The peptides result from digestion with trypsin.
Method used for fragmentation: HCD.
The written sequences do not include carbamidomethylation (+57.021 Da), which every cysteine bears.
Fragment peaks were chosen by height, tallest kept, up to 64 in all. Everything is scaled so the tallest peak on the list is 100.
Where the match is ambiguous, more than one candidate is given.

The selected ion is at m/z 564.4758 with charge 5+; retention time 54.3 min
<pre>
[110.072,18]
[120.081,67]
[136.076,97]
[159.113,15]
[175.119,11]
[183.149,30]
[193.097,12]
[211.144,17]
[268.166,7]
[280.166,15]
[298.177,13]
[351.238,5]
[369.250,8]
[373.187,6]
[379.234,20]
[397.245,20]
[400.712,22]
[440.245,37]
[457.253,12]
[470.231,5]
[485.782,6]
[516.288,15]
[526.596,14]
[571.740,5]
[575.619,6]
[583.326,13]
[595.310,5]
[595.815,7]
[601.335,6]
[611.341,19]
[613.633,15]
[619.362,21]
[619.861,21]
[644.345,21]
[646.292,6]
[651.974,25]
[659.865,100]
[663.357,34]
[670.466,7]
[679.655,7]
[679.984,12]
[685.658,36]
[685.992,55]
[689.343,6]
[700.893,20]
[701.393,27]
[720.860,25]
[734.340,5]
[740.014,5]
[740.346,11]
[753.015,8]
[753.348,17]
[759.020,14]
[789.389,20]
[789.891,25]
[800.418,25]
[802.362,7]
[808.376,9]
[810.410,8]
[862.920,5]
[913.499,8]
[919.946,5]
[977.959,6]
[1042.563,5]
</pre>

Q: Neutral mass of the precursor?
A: It is 2817.343 Da, since (m/z − 1.00728) × 5 gives that value.

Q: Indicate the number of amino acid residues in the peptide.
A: The peptide is 24 residues long.

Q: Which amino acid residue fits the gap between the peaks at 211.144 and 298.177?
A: The interval measures 87.033 and matches serine (S), residue mass 87.032.

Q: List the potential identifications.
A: {"PLSVFGYTDNFHGGHFEIHFNQVR": 0.99}

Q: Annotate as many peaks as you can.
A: {"imm(H)": 110.072, "imm(F)": 120.081, "imm(Y)": 136.076, "y1": 175.119, "a2": 183.149, "b2": 211.144, "b3-H2O": 280.166, "b3": 298.177, "a4": 369.250, "b4-H2O": 379.234, "b4": 397.245, "y6^2": 400.712, "y7^2": 457.253, "y4": 516.288, "y13^3": 526.596, "y14^3": 575.619, "b6-H2O": 583.326, "y9^2": 595.310, "y9^2 13C": 595.815, "b6": 601.335, "y15^3": 613.633, "y16^3": 651.974, "y5": 663.357, "y17^3": 685.658, "y17^3 13C": 685.992, "y12^2": 720.860, "y18^3": 740.014, "y18^3 13C": 740.346, "y19^3": 759.020, "y13^2": 789.389, "y13^2 13C": 789.891, "y6": 800.418, "y14^2": 862.920, "y7": 913.499, "y15^2": 919.946}